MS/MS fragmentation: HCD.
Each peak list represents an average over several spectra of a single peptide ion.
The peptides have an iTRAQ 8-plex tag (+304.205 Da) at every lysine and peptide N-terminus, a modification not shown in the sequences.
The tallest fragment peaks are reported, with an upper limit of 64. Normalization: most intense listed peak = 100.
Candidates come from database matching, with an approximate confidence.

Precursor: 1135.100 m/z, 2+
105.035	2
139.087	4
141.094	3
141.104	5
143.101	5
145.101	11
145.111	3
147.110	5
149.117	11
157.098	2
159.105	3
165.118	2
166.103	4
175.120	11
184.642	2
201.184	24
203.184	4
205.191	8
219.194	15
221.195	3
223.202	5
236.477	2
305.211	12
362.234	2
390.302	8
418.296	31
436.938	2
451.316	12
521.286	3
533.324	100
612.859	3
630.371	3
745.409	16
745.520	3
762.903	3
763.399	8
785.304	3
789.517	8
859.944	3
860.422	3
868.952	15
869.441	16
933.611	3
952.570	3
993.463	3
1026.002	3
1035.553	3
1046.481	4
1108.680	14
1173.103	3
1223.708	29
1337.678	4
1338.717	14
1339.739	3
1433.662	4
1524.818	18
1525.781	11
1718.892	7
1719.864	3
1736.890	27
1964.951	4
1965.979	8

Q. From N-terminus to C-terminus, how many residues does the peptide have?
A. Residues: 14.

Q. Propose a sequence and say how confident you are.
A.
* IDPN[Deamidated]GEN[Deamidated]DRYPLQK | 99%

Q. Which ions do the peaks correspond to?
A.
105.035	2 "?"
139.087	4 "?"
141.094	3 "?"
141.104	5 "?"
143.101	5 "?"
145.101	11 "?"
145.111	3 "?"
147.110	5 "?"
149.117	11 "?"
157.098	2 "?"
159.105	3 "?"
165.118	2 "?"
166.103	4 "?"
175.120	11 "?"
184.642	2 "?"
201.184	24 "?"
203.184	4 "?"
205.191	8 "?"
219.194	15 "?"
221.195	3 "?"
223.202	5 "?"
236.477	2 "?"
305.211	12 "cleaved tag"
362.234	2 "?"
390.302	8 "a1"
418.296	31 "b1"
436.938	2 "?"
451.316	12 "y1"
521.286	3 "?"
533.324	100 "b2"
612.859	3 "?"
630.371	3 "b3"
745.409	16 "b4"
745.520	3 "?"
762.903	3 "y10(2+)"
763.399	8 "?"
785.304	3 "?"
789.517	8 "y4"
859.944	3 "y12-H2O(2+)"
860.422	3 "y12-NH3(2+)"
868.952	15 "y12(2+)"
869.441	16 "y12(2+)+i"
933.611	3 "?"
952.570	3 "y5"
993.463	3 "?"
1026.002	3 "?"
1035.553	3 "?"
1046.481	4 "b7"
1108.680	14 "y6"
1173.103	3 "?"
1223.708	29 "y7"
1337.678	4 "?"
1338.717	14 "y8"
1339.739	3 "y8+i"
1433.662	4 "?"
1524.818	18 "y10"
1525.781	11 "?"
1718.892	7 "y12-H2O"
1719.864	3 "y12-NH3"
1736.890	27 "y12"
1964.951	4 "?"
1965.979	8 "?"